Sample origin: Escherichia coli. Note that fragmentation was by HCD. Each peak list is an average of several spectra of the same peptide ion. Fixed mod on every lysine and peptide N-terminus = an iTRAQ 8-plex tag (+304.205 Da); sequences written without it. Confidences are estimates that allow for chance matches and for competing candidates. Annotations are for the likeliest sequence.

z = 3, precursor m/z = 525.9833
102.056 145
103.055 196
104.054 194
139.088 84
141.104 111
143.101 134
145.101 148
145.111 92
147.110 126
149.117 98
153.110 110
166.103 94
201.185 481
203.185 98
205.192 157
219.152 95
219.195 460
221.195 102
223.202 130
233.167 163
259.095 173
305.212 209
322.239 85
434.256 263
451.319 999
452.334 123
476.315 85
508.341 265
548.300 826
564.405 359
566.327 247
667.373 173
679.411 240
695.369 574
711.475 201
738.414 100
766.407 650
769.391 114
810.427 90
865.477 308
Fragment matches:
y1+ 451.319
b2+ 548.300
b4+ 766.407
b3+ 695.369
y2+ 564.405
b5+ 865.477
b1+ 434.256
cleaved tag 305.212
y3+ 711.475
a3+ 667.373
Imm-E 102.056
a4+ 738.414
Peptide: ENFAVFLK
Chance of being right: 99%
Elemental formula: C61[13C]14H118N16[15N]2O18 | Calculated monoisotopic mass: 1574.9282 Da | Explained intensity: 52% | Cleavages seen: 7 of 7 | Source protein: Mannonate dehydratase (uxuA, P24215) | Protein positions: 210-217 | Taxon: Escherichia coli